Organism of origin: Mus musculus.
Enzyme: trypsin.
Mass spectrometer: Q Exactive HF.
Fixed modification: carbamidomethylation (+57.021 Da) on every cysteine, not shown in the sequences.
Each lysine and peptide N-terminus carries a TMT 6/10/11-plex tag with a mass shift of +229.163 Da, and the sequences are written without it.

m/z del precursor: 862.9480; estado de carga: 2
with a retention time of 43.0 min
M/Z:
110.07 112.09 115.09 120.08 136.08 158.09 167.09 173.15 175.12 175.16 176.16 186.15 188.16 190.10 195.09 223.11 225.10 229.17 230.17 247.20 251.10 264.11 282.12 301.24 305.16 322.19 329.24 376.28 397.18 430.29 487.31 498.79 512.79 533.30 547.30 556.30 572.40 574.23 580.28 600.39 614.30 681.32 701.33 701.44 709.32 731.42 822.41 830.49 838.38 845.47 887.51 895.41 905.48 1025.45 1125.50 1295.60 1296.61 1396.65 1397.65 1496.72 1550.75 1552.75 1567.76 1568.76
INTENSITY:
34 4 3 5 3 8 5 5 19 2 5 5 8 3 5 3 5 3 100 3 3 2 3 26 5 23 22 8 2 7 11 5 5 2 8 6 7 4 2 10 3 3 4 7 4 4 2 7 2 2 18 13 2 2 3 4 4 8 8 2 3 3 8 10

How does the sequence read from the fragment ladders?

Precursor m/z 862.9480 at 2+ works out to 1723.881 Da neutral mass.

Stepping through the y ions from the C-terminus, beginning from water plus a proton (19.018):
y1 175.12: +156.10 = R
y2 322.19: +147.07 = F
y4 614.30: +292.11 = a gap that could be E + Y
y5 701.33: +87.03 = S
y6 838.38: +137.05 = H
y7 895.41: +57.03 = G
y9 1125.50: +230.09 = a gap that could be E + T, or M + V
y11 1295.60: +170.10 = a gap that could be A + V, or G + L/I
y12 1396.65: +101.05 = T
Remainder from the last y ion to MH+: 328.24 = V with the terminal +229.16

Take a proton (1.007) as the start and read the b series from the N-terminus:
b1 329.24: +328.23 = V with the terminal +229.16
b2 430.29: +101.05 = T
b3 487.31: +57.02 = G
b4 600.39: +113.08 = L/I
b5 701.44: +101.05 = T
b6 830.49: +129.05 = E
b7 887.51: +57.02 = G

The steps fix VTGLTEGHS{292.11}FR, where a mass stands for residues that they leave open. Each L may be isoleucine.

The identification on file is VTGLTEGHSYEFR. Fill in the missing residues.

- YE: calculated 292.106, observed 292.11
Calculated mass 1723.873 Da; observed 1723.881 Da.

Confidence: 0.99
Peak assignments:
110.07 imm. H
112.09 imm. R-NH3
120.08 imm. F
136.08 imm. Y
158.09 y(1)-NH3
167.09 internal GH-CO
175.12 y(1)
195.09 internal GH
223.11 internal SY-CO
225.10 internal HS
230.17 tag ion
251.10 internal SY
264.11 internal GHS-H2O
282.12 internal GHS
301.24 a(1)
305.16 y(2)-NH3
322.19 y(2)
329.24 b(1)
430.29 b(2)
487.31 b(3)
512.79 b(8)++
547.30 b(9)-H2O++
556.30 b(9)++
572.40 a(4)
600.39 b(4)
614.30 y(4)
701.33 y(5)
701.44 b(5)
830.49 b(6)
838.38 y(6)
887.51 b(7)
895.41 y(7)
1125.50 y(9)
1295.60 y(11)
1296.61 y(11) 13C
1396.65 y(12)
1397.65 y(12) 13C